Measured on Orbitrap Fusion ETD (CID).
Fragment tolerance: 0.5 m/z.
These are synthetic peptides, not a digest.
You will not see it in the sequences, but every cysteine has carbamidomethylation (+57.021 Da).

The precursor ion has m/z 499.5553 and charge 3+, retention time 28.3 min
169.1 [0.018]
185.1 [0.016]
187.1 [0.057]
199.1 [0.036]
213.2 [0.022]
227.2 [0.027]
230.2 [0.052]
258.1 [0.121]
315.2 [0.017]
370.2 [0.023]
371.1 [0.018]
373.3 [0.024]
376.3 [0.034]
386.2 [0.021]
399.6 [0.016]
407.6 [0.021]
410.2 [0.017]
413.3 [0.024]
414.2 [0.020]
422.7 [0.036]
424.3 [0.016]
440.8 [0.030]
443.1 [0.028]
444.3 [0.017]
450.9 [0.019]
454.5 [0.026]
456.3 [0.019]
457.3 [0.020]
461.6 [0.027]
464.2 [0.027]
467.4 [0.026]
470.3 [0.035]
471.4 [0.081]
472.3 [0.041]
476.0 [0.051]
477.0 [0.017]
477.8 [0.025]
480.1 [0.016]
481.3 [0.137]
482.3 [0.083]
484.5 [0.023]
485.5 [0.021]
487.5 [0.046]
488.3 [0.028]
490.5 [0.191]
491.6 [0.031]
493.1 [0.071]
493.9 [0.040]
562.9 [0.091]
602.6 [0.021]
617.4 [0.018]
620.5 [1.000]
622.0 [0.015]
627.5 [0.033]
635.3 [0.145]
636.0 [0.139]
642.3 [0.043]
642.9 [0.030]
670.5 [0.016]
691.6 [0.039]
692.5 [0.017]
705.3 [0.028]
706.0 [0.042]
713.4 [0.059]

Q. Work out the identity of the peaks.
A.
  376.3 y6 2+
  440.8 y7 2+
  562.9 y9 2+
  620.5 y10 2+
  713.4 y11 2+
  258.1 b2
  373.3 b3
  230.2 a2

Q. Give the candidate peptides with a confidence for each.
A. AWDDEETRDGFR [99%]

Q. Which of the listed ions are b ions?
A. b2 and b3.

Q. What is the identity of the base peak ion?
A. Peak at m/z 620.5, assigned y10 2+: the last 10 residues (DDEETRDGFR), charge 2+.

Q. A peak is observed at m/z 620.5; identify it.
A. The ion observed at m/z 620.5 is y10 2+. It represents the last 10 residues (DDEETRDGFR), charge 2+.